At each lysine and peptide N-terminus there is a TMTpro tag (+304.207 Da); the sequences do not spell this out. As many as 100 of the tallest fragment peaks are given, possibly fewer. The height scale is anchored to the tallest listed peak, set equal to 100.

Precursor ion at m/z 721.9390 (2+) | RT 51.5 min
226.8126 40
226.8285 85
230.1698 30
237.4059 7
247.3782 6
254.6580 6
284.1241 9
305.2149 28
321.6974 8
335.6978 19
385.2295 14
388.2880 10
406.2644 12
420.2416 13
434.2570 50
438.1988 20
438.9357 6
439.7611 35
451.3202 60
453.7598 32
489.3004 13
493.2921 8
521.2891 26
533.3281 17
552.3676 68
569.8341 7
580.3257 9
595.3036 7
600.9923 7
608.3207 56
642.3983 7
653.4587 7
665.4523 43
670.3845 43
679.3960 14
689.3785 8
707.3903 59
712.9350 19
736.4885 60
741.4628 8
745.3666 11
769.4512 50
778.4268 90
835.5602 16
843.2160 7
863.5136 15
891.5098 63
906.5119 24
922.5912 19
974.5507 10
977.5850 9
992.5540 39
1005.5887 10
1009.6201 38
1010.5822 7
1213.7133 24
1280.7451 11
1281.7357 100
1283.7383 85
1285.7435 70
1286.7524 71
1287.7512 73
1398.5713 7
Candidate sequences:
#1 ESSVALTK (confidence 99%)
Chemical formula: C51[13C]14H113N11[15N]4O20
Theoretical neutral mass: 1441.8637 Da
Precursor mass error: -0.2 ppm
Matched intensity: 44%
Bond coverage: 7 of 7
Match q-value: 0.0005
From protein: Flagellar hook-associated protein 1 (flgK, Q6MQD3)
Residues: 139-146
Protein's organism: Bdellovibrio bacteriovorus
Ion assignments: 305.21 (whole tag); 406.26 (a1); 434.26 (b1); 451.32 (y1); 493.29 (a2); 521.29 (b2); 552.37 (y2); 580.33 (a3); 608.32 (b3); 665.45 (y3); 679.40 (a4); 689.38 (b4-H2O); 707.39 (b4); 712.94 (precursor-H2O^2); 736.49 (y4); 778.43 (b5); 835.56 (y5); 863.51 (a6); 891.51 (b6); 922.59 (y6); 974.55 (b7-H2O); 992.55 (b7); 1009.62 (y7)

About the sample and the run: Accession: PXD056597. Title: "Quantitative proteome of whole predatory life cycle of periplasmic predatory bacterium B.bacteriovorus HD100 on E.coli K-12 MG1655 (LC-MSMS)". The sample comes from Bdellovibrio bacteriovorus HD100. The sample: strain: HD100 and K-12 MG1655; material: cell pellet; genotype: wild type; medium: Ca/HEPES buffer. Proteins were subjected to digestion with trypsin. Data acquired on Orbitrap Fusion Lumos.